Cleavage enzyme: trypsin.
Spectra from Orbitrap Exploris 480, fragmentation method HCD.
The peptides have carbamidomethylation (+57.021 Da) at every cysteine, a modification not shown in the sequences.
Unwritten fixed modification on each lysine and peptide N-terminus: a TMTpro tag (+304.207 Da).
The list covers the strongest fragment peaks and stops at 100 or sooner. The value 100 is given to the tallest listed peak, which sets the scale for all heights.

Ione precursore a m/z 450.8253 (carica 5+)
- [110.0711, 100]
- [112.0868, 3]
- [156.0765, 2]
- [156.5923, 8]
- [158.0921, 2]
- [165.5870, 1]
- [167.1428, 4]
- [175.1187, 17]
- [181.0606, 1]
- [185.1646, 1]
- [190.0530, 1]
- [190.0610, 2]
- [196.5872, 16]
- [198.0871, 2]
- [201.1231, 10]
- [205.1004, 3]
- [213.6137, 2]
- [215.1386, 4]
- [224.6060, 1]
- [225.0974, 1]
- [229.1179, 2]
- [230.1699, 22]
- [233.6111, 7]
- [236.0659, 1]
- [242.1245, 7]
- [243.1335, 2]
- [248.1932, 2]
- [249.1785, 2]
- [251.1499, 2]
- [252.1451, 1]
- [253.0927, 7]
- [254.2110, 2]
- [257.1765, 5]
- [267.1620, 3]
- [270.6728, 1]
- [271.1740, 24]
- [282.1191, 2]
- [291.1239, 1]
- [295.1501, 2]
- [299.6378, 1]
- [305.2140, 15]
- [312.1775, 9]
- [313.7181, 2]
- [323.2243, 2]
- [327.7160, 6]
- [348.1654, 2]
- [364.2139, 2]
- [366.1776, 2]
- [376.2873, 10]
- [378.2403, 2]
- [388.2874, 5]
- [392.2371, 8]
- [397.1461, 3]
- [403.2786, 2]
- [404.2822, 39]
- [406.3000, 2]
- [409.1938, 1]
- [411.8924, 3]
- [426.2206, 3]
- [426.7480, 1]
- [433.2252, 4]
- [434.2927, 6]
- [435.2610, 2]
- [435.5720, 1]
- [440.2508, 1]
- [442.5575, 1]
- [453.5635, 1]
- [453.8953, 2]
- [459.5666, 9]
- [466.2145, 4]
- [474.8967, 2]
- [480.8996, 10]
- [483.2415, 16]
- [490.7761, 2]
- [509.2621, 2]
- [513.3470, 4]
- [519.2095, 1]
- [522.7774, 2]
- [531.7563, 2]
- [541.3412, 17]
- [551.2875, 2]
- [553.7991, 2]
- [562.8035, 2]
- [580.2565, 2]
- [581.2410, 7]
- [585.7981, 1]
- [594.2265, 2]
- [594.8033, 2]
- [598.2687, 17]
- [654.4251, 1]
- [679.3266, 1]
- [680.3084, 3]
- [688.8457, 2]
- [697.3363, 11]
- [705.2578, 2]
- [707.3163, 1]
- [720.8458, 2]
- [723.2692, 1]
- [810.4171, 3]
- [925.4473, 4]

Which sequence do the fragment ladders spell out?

Precursor (5+) at m/z 450.8253: neutral mass 2249.090 Da.

y series, reading in from the C-terminus, initial value water plus a proton (19.018):
y1 175.1187: +156.1009 = R
y2 312.1775: +137.0588 = H
y3 426.2206: +114.0431 = N
y4 483.2415: +57.0209 = G
y5 598.2687: +115.0272 = D
y6 697.3363: +99.0676 = V
y7 810.4171: +113.0808 = L/I
y8 925.4473: +115.0302 = D
Final y -> MH+: 1324.65 = an unassigned stretch

Starting from a proton (1.007), the b series reads from the N-terminus:
b1 404.2822: +403.2749 = V with the terminal +304.21
b2 541.3412: +137.0590 = H
b3 654.4251: +113.0839 = L/I

Between the cleavages of b 654.4251 and y 925.4473, by the precursor mass: 671.23 = an unassigned stretch

Result: VHL[671.23 Da]DLVDGNHR, incomplete where a mass is shown. L is written for L/I.

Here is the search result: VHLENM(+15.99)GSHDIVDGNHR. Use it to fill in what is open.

- ENM(+15.99)GSH: calculated 671.233, observed 671.23
The peptide's calculated mass is 2249.093 Da.

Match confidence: very strong
Fragment assignments: 110.0711 is immonium H; 404.2822 is b1; 271.1740 is b2^2; 541.3412 is b2; 598.2687 is y5; 175.1187 is y1; 483.2415 is y4; 305.2140 is intact tag; 697.3363 is y6; 480.8996 is b10^3; 201.1231 is int. DI-28; 376.2873 is a1; 312.1775 is y2; 156.5923 is y2^2; 392.2371 is b4^2; 581.2410 is y5-17; 253.0927 is int. HD; 233.6111 is y4-17^2; 242.1245 is y4^2; 327.7160 is b3^2; 466.2145 is y4-17; 513.3470 is a2; 215.1386 is int. LE-28; 925.4473 is y8; 397.1461 is int. GSHD; 810.4171 is y7; 112.0868 is immonium R-17; 205.1004 is y3-17^2; 680.3084 is y6-17; 426.2206 is y3; 229.1179 is int. DI; 531.7563 is y9^2; 158.0921 is y1-17; 251.1499 is int. HL; 295.1501 is y2-17; 213.6137 is y3^2; 720.8458 is b10^2; 243.1335 is int. LE; 366.1776 is int. HDI; 580.2565 is y5-18; 522.7774 is b6^2; 594.8033 is b8^2; 282.1191 is int. GSH; 551.2875 is b7^2; 654.4251 is b3; 409.1938 is y3-17; 585.7981 is b8-18^2; 299.6378 is y5^2; 440.2508 is b5-18^2; 291.1239 is y5-17^2; 442.5575 is b9^3; 679.3266 is y6-18; 225.0974 is int. SH